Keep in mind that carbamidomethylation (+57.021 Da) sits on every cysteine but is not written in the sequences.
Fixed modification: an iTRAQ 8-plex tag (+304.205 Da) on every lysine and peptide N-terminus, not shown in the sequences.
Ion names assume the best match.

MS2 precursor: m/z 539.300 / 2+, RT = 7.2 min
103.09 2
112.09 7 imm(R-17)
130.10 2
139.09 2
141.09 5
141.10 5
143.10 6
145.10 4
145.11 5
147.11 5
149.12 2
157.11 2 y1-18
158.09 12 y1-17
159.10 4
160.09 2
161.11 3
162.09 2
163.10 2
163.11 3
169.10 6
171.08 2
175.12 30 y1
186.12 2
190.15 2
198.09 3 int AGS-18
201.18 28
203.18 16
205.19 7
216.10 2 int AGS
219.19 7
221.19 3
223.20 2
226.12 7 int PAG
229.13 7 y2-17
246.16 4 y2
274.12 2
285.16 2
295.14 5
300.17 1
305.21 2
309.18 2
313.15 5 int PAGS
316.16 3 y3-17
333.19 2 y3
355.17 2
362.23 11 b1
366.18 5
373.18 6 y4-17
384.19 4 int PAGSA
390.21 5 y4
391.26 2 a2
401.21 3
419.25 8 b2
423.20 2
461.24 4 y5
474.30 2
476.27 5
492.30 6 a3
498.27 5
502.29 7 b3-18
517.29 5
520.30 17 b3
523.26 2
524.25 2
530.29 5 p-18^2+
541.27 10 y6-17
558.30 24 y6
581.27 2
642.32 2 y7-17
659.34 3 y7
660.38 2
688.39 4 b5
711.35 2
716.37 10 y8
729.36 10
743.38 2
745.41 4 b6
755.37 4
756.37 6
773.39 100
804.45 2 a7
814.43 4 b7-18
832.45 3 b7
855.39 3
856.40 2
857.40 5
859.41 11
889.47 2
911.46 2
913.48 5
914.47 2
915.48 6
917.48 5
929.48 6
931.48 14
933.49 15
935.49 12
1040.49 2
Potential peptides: {"GGTPAGSAR": 0.99}
Mods: only the fixed ones
Monoisotopic mass: 1076.5881 Da
Matched intensity: 36%
Bonds covered: 8 of 8
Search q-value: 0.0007
Protein: Dihydropyrimidinase-related protein 3 (DPYSL3, Q14195)
Residues: 512-520
Residues the ladder does not order: none

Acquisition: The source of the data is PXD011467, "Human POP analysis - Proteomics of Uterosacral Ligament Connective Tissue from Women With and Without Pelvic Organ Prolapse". Sample: Homo sapiens. The sample: material: uterosacral ligament connective tissue. Digested with trypsin. Acquisition was done on Q Exactive.